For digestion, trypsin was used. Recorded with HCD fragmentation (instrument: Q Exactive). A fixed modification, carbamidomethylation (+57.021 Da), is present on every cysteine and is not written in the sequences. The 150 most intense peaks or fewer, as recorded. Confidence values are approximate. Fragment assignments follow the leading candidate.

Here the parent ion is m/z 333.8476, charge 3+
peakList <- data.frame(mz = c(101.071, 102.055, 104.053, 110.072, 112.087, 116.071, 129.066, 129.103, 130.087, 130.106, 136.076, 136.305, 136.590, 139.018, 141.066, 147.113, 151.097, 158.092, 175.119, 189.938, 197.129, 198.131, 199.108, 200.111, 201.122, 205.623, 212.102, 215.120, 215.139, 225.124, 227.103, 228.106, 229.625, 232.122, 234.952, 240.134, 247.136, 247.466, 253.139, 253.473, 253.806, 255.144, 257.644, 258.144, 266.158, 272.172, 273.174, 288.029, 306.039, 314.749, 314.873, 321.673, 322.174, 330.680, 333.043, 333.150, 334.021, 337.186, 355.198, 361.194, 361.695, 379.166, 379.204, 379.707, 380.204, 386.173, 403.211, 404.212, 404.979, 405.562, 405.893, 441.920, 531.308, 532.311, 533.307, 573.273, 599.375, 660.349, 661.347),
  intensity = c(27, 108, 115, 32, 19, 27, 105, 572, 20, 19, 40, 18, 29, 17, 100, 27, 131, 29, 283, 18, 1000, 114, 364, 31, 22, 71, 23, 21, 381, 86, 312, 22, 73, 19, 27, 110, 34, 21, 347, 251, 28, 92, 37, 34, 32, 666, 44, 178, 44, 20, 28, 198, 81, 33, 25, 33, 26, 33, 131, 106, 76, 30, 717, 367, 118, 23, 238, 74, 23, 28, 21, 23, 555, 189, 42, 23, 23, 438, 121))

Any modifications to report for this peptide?
The answer is no.

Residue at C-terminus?
Arginine (R).

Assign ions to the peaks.
ion	m/z
y1 +R	175.119
y2 +P	272.172
y2^2	136.590
y3 +M	403.211
y4 +K	531.308
y4^2	266.158
y5 +E	660.349
y5^2	330.680
y6^2 +P	379.204
y6^3	253.139
y1-17	158.092
y2-17	255.144
y4-17^2	257.644
y5-18^2	321.673
b2-18	225.124
a1	102.055
a2	215.139
int. PE-28	199.108
int. PE	227.103
int. EK-18	240.134
int. EK	258.144
int. PEK-18	337.186
int. PEK	355.198
imm. M	104.053
imm. R-17	112.087
int. PE-28 13C	200.111
int. PE 13C	228.106
y6^3 13C	253.473
y6^3 13C2	253.806
y2 13C	273.174
y5-18^2 13C	322.174
y6^2 13C	379.707
y3 13C	404.212
y4 13C	532.311
y5 13C	661.347

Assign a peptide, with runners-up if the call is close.
ELPEKMPR
Chance of being right: 99%
Other possibilities: nothing close